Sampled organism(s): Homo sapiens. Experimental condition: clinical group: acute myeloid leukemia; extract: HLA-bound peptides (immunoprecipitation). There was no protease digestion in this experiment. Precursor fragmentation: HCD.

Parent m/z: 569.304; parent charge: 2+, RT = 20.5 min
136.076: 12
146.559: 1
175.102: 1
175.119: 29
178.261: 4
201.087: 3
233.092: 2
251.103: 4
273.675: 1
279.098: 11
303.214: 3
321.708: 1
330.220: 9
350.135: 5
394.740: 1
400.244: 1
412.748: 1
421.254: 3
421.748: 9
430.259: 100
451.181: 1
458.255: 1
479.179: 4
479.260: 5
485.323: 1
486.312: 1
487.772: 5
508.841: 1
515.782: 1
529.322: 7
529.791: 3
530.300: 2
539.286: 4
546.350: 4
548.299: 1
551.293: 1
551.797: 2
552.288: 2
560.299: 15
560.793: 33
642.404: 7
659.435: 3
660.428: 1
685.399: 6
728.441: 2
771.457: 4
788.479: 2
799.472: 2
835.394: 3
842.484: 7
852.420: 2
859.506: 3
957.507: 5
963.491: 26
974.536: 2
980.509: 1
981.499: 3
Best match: YDAEISRKR
Match probability: 99%
Modified residues: none; Elemental formula: C48H80N16O16; Monoisotopic mass: 1136.5938 Da; Cleavages seen: 7 of 8; From protein: E3 ubiquitin-protein ligase UHRF1 (UHRF1, Q96T88); Neutral mass: 1136.593 Da; Residues the ladder does not order: S6-R7
Peak assignments: 136.076 -> immonium Y; 175.119 -> y1; 201.087 -> int. AE; 251.103 -> a2; 273.675 -> y4 2+; 279.098 -> b2; 303.214 -> y2; 321.708 -> y5-NH3 2+; 330.220 -> y5 2+; 350.135 -> b3; 394.740 -> y6 2+; 421.254 -> y7-H2O 2+; 421.748 -> y7-NH3 2+; 430.259 -> y7 2+; 451.181 -> a4; 479.179 -> b4; 479.260 -> y8-NH3 2+; 485.323 -> int. ISRK; 487.772 -> y8 2+; 529.322 -> y4-NH3; 546.350 -> y4; 560.299 -> precursor-H2O 2+; 560.793 -> precursor-NH3 2+; 642.404 -> y5-NH3; 659.435 -> y5; 771.457 -> y6-NH3; 788.479 -> y6; 835.394 -> b7; 842.484 -> y7-NH3; 859.506 -> y7; 957.507 -> y8-NH3; 963.491 -> b8; 974.536 -> y8